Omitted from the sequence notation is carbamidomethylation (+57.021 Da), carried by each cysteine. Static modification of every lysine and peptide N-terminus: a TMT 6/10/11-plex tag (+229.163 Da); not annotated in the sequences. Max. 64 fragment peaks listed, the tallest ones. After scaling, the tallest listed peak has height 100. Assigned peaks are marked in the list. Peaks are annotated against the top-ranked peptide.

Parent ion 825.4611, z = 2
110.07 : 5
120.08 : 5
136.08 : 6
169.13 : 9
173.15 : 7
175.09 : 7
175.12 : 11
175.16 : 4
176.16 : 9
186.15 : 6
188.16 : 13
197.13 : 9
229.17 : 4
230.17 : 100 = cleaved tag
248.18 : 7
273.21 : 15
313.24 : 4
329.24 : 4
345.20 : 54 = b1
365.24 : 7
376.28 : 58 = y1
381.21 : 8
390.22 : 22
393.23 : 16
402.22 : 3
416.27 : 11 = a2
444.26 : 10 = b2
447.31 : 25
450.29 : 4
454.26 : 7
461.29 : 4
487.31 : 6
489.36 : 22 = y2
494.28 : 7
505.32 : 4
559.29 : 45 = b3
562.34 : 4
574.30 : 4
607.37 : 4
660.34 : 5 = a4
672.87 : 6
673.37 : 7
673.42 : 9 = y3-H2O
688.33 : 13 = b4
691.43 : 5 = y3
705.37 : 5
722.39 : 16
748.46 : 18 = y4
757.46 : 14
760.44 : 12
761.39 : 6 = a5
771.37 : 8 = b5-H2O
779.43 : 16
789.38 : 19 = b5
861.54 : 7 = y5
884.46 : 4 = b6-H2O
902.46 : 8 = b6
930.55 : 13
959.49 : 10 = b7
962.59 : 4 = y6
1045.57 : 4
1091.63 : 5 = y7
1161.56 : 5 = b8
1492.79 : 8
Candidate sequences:
#1 DVDETIGW(ox)IK | 90%
Modifications: oxidation on W8 | Monoisotopic mass: 1648.9078 Da | Intensity explained: 55% | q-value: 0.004 | Measured neutral mass: 1648.908 Da | Order not shown by the fragments: none

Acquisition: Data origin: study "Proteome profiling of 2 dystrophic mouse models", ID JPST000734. The specimen is from Mus musculus. Sample conditions: strain: C57BL/6 background; material: tibialis anterior muscle; health: mixed: healthy and Duchenne muscular dystrophy models; time: 16 weeks of age; multiplexed genotypes: wild type, mdx, mdx52 (3 mice each); fraction: IEF fraction 15. Proteins were cut into peptides with trypsin. Peptides were fragmented with HCD and the spectra were recorded on Q Exactive.